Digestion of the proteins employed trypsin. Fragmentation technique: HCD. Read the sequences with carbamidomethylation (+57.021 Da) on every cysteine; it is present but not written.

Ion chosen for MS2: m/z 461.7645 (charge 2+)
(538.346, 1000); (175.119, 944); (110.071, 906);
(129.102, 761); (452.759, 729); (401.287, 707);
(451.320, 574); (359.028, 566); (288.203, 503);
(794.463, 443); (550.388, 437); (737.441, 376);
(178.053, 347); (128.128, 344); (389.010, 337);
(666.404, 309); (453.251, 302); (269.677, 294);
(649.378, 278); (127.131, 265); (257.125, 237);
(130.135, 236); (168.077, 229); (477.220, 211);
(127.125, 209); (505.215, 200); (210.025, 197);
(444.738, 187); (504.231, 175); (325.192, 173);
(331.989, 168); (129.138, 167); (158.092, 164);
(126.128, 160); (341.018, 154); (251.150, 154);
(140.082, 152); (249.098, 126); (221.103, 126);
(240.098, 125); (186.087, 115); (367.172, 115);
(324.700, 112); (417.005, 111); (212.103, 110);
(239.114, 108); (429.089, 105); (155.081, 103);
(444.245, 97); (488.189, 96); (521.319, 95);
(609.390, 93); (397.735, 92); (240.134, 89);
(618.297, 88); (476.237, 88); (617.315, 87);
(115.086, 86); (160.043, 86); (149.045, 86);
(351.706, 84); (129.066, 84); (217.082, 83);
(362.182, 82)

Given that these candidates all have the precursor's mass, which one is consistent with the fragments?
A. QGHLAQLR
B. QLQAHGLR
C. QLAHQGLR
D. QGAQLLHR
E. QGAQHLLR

Choice E (QGAQHLLR). For the b and y ions, the match counts are 6 for A, 4 for B, 4 for C, 9 for D and 11 for E.

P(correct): 0.99
Fragment matches: {"538.346": "y4", "175.119": "y1", "110.071": "immonium H", "452.759": "precursor-18^2+", "401.287": "y3", "288.203": "y2", "794.463": "y7", "737.441": "y6", "666.404": "y5", "453.251": "precursor-17^2+", "269.677": "y4^2+", "649.378": "y5-17", "257.125": "b3", "168.077": "b2-18", "505.215": "b5-17", "504.231": "b5-18", "325.192": "y5-17^2+", "158.092": "a2", "251.150": "int. HL", "240.098": "b3-17", "186.087": "b2", "367.172": "b4-18", "239.114": "b3-18", "521.319": "y4-17", "397.735": "y7^2+", "618.297": "b6-17", "617.315": "b6-18", "129.066": "int. GA"}